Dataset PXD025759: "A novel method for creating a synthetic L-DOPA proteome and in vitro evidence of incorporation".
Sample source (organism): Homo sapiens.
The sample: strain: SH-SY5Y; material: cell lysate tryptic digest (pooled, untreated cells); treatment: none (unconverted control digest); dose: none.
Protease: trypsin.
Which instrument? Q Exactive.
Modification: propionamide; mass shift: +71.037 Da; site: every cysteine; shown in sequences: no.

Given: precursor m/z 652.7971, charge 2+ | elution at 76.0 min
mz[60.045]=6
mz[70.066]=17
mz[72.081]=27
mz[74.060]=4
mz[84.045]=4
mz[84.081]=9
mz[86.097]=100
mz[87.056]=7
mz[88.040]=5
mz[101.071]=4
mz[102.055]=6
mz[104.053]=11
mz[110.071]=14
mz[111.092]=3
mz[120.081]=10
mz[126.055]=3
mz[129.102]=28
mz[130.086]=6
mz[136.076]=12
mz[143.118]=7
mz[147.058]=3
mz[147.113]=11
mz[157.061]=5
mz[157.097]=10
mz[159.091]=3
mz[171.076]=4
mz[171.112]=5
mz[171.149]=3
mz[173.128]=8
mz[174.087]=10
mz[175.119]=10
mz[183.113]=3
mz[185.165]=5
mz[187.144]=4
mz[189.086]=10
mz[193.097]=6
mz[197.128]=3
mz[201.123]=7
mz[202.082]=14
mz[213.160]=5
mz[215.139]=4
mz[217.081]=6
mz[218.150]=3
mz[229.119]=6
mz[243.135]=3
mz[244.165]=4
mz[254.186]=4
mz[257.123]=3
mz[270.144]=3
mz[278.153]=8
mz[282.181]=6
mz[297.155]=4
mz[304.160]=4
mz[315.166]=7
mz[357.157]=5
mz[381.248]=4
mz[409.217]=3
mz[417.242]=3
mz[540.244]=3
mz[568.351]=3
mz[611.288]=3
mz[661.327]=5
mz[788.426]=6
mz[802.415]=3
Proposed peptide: NSLESYAFN[Deamidated]MK
ID confidence: uncertain
Lower-ranked matches: none
Fragment assignments: immonium S 60.05; immonium E-H2O 84.05; immonium K-NH3 84.08; immonium L/I 86.10; a(1) 87.06; immonium E 102.06; immonium M 104.05; immonium F 120.08; y(1)-H2O 129.10; y(1)-NH3 130.09; immonium Y 136.08; y(1) 147.11; internal SL-CO 173.13; a(2) 174.09; internal SL-H2O 183.11; internal ES-CO 189.09; internal SL 201.12; b(2) 202.08; internal LE-CO 215.14; internal ES 217.08; internal LE 243.14; y(2) 278.15; b(3)-H2O 297.16; b(3) 315.17; y(4) 540.24; y(5) 611.29